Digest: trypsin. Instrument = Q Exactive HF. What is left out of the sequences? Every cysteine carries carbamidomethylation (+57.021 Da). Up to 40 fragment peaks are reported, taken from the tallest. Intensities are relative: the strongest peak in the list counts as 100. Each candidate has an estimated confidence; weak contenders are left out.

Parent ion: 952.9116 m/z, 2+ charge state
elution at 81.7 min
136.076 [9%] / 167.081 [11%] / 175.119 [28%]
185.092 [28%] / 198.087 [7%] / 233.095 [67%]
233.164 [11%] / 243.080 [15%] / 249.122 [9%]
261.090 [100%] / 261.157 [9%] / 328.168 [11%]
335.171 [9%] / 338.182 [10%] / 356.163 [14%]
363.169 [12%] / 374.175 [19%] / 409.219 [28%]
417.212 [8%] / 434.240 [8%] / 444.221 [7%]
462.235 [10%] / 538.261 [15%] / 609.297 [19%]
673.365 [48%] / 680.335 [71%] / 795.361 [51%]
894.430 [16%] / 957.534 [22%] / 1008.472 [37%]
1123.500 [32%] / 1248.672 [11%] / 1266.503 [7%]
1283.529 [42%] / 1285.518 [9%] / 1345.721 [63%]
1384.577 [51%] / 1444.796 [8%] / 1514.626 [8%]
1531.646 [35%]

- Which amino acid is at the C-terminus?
  The residue is arginine (R).

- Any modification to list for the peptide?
  No, nothing to report.

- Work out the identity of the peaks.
  175.119 (y_1 +R), 338.182 (y_2 +Y), 409.219 (y_3 +A), 538.261 (y_4 +E), 609.297 (y_5 +A), 680.335 (y_6 +A), 795.361 (y_7 +D), 894.430 (y_8 +V), 1008.472 (y_9 +N), 1123.500 (y_10 +D), 1283.529 (y_11 +C), 1384.577 (y_12 +T), 1531.646 (y_13 +F), 261.090 (b_2 +EM), 374.175 (b_3 +I), 1266.503 (y_11-NH3), 1514.626 (y_13-NH3), 243.080 (b_2-H2O), 356.163 (b_3-H2O), 233.095 (a_2), 233.164 (int IF-CO), 249.122 (int FT), 261.157 (int IF), 136.076 (imm. Y)

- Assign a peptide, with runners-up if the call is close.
  EMIFTCDNVDAAEAYR
Chance of being right: 99%

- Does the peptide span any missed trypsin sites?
  No, none.

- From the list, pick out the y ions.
  y1, y2, y3, y4, y5, y6, y7, y8, y9, y10, y11, y12 and y13.

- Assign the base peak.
  At m/z 261.090: b_2, corresponding to the first 2 residues (EM), charge 1+.

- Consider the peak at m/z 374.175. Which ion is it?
  The annotation at m/z 374.175 is b_3, which stands for the first 3 residues (EMI), charge 1+.